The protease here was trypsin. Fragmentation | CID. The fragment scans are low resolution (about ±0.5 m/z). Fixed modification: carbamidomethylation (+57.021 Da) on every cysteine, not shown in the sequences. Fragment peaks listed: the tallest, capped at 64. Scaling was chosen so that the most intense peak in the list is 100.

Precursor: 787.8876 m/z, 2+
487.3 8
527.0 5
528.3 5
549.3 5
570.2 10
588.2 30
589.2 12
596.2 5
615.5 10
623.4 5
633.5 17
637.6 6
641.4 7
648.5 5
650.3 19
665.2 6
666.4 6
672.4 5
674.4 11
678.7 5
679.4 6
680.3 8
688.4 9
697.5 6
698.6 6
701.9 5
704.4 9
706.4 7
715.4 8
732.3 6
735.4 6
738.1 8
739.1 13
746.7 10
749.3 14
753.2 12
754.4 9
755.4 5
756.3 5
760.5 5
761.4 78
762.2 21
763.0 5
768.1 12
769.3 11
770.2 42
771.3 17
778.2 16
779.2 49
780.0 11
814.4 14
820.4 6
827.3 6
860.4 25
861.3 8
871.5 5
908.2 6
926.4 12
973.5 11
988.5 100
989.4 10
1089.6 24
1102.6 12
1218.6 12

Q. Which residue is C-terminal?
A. That is arginine (R).

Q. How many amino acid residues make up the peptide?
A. A total of 15 residues.

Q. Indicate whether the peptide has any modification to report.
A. No modification to report.

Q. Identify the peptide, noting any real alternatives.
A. LSSGQELVGDEDVAR
Confidence: 0.99

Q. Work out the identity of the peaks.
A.
761.4 → y7
779.2 → precursor-18^2
860.4 → y8
762.2 → y7 isotope
814.4 → b8
1102.6 → y10
973.5 → y9
704.4 → y6
861.3 → y8 isotope
715.4 → b7
487.3 → y9^2
871.5 → b9

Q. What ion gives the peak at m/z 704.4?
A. Assignment for m/z 704.4: y6, i.e. the last 6 residues (DEDVAR), charge 1+.